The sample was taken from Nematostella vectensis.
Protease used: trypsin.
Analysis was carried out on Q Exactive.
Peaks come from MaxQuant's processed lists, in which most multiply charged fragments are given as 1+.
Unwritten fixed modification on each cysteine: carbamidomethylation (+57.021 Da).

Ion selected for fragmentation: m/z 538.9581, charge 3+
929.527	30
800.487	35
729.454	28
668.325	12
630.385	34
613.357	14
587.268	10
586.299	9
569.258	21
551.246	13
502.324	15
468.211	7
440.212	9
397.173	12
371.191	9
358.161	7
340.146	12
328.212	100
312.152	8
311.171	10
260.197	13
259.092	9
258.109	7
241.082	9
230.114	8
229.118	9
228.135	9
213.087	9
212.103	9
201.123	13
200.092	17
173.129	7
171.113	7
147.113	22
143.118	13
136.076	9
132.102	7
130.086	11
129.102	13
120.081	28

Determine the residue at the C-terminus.
K (lysine).

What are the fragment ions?
- 147.113: y1
- 260.197: y2
- 502.324: y4
- 630.385: y5
- 729.454: y6
- 800.487: y7
- 929.527: y8
- 259.092: b2
- 358.161: b3
- 587.268: b6
- 129.102: y1-18
- 130.086: y1-17
- 613.357: y5-17
- 241.082: b2-18
- 340.146: b3-18
- 397.173: b4-18
- 468.211: b5-18
- 569.258: b6-18
- 668.325: b7-18
- 143.118: int(AV-28)
- 171.113: int(AV)
- 173.129: int(TV-28)
- 201.123: int(TV)
- 212.103: int(GAT-18)
- 228.135: int(VQ)
- 229.118: int(EV)
- 230.114: int(GAT)
- 258.109: int(QE)
- 371.191: int(QEL)

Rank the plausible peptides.
1. EEVGATVEAVQELIK (0.99)

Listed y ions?
y1, y2, y4, y5, y6, y7 and y8.

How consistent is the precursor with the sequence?
The error is +0.8 ppm relative to the theoretical m/z of 538.9577.

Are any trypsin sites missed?
None.

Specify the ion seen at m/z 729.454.
The peak at m/z 729.454 comes from y6, that is, the last 6 residues (VQELIK), charge 1+.